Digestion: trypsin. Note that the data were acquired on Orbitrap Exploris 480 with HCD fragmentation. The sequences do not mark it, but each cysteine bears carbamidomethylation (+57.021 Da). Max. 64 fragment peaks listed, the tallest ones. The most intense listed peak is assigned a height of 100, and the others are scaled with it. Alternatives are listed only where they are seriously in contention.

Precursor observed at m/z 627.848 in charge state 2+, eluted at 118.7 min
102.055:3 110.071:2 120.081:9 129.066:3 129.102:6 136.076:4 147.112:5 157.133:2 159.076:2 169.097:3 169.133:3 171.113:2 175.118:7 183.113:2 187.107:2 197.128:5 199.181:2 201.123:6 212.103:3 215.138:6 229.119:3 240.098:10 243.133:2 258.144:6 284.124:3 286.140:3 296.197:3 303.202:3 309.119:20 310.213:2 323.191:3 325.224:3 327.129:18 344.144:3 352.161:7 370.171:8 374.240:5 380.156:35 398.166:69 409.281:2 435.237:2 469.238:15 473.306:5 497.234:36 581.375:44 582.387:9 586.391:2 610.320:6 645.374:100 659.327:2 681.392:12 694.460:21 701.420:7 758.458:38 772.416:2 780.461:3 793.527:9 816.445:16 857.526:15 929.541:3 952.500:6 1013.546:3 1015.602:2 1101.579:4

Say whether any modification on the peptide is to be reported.
Yes. The peptide carries the following: cyclisation to pyroglutamate on the N-terminus and oxidation on M10.

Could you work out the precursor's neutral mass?
1253.681 Da, the result of (m/z minus 1.00728) times 2.

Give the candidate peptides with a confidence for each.
#1 [Gln->pyro-Glu]-QQSAVIPLLM[Oxidation]R	confident, 99%

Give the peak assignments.
| m/z | ion |
|---|---|
| 175.118 | y_1 +R |
| 435.237 | y_3 +LM[Oxidation] |
| 645.374 | y_5 +PL |
| 323.191 | y_5^2 |
| 758.458 | y_6 +I |
| 857.526 | y_7 +V |
| 1015.602 | y_9 +SA |
| 240.098 | b_2 +[Gln->pyro-Glu]-QQ |
| 327.129 | b_3 +S |
| 398.166 | b_4 +A |
| 497.234 | b_5 +V |
| 610.320 | b_6 +I |
| 581.375 | y_5-CH4SO |
| 694.460 | y_6-CH4SO |
| 793.527 | y_7-CH4SO |
| 309.119 | b_3-H2O |
| 380.156 | b_4-H2O |
| 212.103 | a_2 |
| 370.171 | a_4 |
| 469.238 | a_5 |
| 159.076 | int SA |
| 171.113 | int AV |
| 258.144 | int SAV |
| 310.213 | int VIP |
Likely also present: VPVIASGGVGDLDDLVAGVK (3+), giving y_1 147.112, b_2 197.128, b_3 296.197, y_3 303.202, y_4 374.240, b_4 409.281, y_5 473.306, y_6 586.391, b_8 681.392, y_7 701.420, b_9 780.461, y_8 816.445, y_11 1101.579